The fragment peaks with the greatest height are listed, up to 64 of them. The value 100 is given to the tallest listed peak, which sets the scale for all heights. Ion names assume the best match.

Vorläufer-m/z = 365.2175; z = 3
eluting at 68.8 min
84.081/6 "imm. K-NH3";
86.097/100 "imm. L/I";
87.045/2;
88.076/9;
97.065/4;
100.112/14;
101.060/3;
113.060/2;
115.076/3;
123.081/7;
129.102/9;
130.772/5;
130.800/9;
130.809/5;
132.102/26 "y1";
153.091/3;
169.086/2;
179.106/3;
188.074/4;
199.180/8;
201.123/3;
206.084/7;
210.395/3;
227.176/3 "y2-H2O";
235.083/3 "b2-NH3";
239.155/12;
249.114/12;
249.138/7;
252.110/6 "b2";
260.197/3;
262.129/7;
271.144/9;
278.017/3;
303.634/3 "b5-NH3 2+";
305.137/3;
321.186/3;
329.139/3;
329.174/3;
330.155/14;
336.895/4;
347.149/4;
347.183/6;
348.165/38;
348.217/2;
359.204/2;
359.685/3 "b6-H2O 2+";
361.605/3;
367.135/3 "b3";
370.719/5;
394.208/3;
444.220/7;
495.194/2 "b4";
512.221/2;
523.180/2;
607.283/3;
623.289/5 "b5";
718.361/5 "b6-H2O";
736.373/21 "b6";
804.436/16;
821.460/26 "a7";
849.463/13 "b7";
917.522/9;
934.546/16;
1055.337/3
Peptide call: NHDQKLLLI (secure, 99%)
Modified residues: none | Monoisotopic mass: 1092.6291 Da | Precursor error: +1.4 ppm | Explained intensity: 42% | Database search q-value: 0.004 | Observed mass: 1092.631 Da

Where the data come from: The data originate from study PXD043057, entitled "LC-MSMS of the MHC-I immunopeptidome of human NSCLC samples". The sample is from Homo sapiens. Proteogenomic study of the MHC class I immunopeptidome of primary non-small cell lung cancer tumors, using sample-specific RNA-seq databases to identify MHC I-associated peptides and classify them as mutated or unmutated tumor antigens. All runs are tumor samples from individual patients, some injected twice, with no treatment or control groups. Sample conditions: material: lung tumor tissue; clinical group: non-small cell lung carcinoma; extract: MHC class I immunoprecipitation (W6/32), eluted peptides. Prep note: protease digestion skipped. Data were collected on orbitrap.